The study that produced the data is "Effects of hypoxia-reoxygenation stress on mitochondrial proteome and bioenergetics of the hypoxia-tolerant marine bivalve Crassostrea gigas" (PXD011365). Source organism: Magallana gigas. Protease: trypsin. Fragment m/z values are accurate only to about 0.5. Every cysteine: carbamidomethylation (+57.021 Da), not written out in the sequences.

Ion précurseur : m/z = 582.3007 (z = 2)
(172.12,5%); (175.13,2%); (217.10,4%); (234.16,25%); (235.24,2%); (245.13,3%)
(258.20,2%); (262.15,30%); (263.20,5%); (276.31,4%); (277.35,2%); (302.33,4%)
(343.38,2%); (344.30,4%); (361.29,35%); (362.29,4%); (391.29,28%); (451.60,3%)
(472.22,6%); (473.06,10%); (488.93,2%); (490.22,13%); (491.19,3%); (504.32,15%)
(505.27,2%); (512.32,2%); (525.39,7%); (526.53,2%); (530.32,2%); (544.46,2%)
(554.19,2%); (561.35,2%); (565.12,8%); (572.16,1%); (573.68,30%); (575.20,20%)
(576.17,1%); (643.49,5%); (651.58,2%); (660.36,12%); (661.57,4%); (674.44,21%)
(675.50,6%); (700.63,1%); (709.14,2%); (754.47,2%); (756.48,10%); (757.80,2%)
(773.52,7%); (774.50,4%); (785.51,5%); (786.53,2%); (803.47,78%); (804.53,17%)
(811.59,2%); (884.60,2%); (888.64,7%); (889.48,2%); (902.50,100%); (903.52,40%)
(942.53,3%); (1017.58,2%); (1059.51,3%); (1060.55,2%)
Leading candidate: NFVEVALDEK (0.99)
Modifications: none
Molecular formula: C52H82N12O18
Theoretical neutral mass: 1162.5870 Da
Precursor mass error: -0.1 ppm
Explained intensity: 87%
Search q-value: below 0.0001
Fragment ions:
ion	m/z
y8	902.50
y7	803.47
y8 iso1	903.52
b3	361.29
precursor-H2O^2	573.68
b2	262.15
y3	391.29
a2	234.16
y6	674.44
y5	575.20
y7 iso1	804.53
y4	504.32
b4	490.22
b6	660.36
b7-NH3	756.48
b7	773.52
b8	888.64
y9^2	525.39
b4-H2O	472.22
y6 iso1	675.50
b6-NH3	643.49
y7-H2O	785.51
y2	276.31
b3-NH3	344.30
b7 iso1	774.50
b3 iso1	362.29
b2-NH3	245.13
b4 iso1	491.19
b9	1017.58
a5	561.35
y2-H2O	258.20
y8-H2O	884.60
y4 iso1	505.27
b8 iso1	889.48
y5 iso1	576.17